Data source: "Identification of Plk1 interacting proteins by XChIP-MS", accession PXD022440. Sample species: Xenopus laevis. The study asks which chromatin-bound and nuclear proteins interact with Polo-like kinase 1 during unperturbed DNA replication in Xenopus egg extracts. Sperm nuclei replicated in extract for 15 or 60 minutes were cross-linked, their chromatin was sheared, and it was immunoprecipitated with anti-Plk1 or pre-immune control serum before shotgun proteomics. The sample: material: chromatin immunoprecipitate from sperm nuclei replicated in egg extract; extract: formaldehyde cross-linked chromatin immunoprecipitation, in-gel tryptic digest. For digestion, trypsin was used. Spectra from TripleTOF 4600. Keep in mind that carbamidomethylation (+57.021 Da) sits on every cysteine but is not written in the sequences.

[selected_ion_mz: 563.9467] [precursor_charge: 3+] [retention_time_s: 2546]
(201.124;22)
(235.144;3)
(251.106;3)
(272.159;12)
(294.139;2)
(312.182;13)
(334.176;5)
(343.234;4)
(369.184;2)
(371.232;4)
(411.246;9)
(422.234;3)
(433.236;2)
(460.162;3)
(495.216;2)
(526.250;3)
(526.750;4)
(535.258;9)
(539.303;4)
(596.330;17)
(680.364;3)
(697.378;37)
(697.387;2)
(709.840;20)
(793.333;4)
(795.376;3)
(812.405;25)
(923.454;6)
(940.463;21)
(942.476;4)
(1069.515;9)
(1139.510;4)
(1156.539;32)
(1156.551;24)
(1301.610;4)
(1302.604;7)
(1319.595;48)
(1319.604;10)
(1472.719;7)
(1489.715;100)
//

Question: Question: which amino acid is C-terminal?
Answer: The residue is arginine (R).

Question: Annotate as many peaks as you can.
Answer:
b2	201.124
internal YS	251.106
b3	272.159
y2	312.182
internal AVY	334.176
a4	343.234
b4	371.232
y3	411.246
y9-H2O++	526.250
y9-NH3++	526.750
y9++	535.258
y4	539.303
y5	596.330
y6	697.378
y12++	709.840
y7-NH3	795.376
y7	812.405
y8	940.463
y9	1069.515
y10-NH3	1139.510
y10	1156.539
y11	1319.595
y13	1489.715

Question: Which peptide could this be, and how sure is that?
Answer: TVAVYSEQDTGQVHR, very strong, 99%

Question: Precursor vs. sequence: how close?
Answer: Calculated m/z 563.9445 implies an error of +3.8 ppm.